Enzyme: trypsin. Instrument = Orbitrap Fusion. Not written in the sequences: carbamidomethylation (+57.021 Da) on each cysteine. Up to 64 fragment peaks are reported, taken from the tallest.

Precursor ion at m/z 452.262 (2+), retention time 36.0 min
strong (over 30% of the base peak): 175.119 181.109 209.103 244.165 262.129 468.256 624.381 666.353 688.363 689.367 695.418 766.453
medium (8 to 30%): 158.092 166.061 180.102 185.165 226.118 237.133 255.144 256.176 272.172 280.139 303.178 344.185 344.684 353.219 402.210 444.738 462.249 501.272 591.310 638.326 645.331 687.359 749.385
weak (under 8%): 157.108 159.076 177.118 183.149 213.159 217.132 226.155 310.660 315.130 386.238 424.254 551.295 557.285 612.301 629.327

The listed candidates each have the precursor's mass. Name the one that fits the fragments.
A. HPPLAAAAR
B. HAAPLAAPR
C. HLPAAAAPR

HAAPLAAPR, listed as B. Number of matched b and y ions: 2 for A, 7 for B and 3 for C.

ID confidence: high
Fragment ions: {"157.108": "y1-H2O", "158.092": "y1-NH3", "175.119": "y1", "181.109": "a2", "209.103": "b2", "255.144": "y2-NH3", "262.129": "b3-H2O", "272.172": "y2", "280.139": "b3", "353.219": "int(AAPL)", "624.381": "y6", "695.418": "y7", "766.453": "y8"}